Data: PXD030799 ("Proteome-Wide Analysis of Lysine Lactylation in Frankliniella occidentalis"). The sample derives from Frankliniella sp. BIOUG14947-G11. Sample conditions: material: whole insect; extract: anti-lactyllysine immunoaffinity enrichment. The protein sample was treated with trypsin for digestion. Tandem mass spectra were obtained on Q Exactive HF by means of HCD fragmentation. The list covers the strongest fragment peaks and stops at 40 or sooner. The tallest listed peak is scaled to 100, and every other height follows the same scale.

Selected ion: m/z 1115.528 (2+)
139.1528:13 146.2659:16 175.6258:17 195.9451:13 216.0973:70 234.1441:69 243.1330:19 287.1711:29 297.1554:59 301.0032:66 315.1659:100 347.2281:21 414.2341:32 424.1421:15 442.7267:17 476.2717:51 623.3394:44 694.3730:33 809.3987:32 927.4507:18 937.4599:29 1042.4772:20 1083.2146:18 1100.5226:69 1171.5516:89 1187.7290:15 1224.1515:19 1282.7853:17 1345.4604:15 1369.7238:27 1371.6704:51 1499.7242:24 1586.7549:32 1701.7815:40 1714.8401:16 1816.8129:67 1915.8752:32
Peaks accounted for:
mz,ion
234.14,y2 +SK
347.23,y3 +I
476.27,y4 +E
623.34,y5 +F
694.37,y6 +A
809.40,y7 +D
937.46,y8 +Q
1100.52,y9 +Y
1171.55,y10 +A
1371.67,y11 +K[Lactyl]
1499.72,y12 +Q
1586.75,y13 +S
1701.78,y14 +D
1816.81,y15 +D
1915.88,y16 +V
216.10,b2 +NT
315.17,b3 +V
414.23,b4 +V
1042.48,b18²⁺
297.16,b3-H2O
287.17,a3
243.13,int. EI
Best match: NTVVDDSQK[Lactyl]AYQDAFEISK (0.90)
Modified residues: lactylation on K9
Elemental formula: C96H148N24O37
Bond coverage: 17 of 18
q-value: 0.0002
Order taken from the database: N1-T2